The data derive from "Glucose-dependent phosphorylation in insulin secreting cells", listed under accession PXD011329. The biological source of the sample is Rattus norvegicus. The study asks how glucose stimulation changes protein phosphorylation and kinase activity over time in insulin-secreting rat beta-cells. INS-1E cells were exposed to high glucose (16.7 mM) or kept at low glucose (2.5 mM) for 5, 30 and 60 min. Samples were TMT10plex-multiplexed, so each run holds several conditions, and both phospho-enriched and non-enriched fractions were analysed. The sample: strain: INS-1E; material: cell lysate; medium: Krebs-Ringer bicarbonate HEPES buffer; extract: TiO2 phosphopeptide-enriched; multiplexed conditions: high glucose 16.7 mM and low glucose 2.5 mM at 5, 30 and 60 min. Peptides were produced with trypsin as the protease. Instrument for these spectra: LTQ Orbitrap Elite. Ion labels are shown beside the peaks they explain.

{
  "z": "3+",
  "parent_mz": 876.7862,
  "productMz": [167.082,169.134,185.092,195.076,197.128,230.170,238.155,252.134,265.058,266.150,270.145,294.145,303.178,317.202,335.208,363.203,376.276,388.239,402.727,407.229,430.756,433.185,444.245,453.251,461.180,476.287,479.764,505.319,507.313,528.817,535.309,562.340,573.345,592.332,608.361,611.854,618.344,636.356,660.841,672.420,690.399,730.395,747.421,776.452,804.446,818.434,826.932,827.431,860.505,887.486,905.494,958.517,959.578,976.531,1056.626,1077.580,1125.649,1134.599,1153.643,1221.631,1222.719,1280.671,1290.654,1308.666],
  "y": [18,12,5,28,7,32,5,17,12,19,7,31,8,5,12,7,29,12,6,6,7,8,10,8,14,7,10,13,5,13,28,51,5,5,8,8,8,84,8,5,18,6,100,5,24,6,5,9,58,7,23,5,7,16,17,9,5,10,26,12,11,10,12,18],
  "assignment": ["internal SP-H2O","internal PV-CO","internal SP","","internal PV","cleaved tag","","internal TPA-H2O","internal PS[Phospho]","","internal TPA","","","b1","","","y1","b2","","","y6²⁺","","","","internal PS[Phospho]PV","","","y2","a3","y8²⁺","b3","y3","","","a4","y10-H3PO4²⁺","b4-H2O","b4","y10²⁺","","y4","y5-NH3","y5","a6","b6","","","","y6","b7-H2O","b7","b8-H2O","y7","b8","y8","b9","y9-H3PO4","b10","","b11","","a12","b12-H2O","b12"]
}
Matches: {"[TMT6plex]-SAFTPATATGSSPS[Phospho]PVLGQGEK[TMT6plex]": "very high"}
PTMs: a TMT 6/10/11-plex tag on the N-terminus, phosphorylation on S14 and a TMT 6/10/11-plex tag on K22
Elemental formula: C106[13C]8H185N26[15N]2O40P
Bonds covered: 19 of 21
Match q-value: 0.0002
Source protein: Intersectin-1 (Itsn1, Q9WVE9)
Organism: Rattus norvegicus
Order taken from the database: P5-A6, P13-S14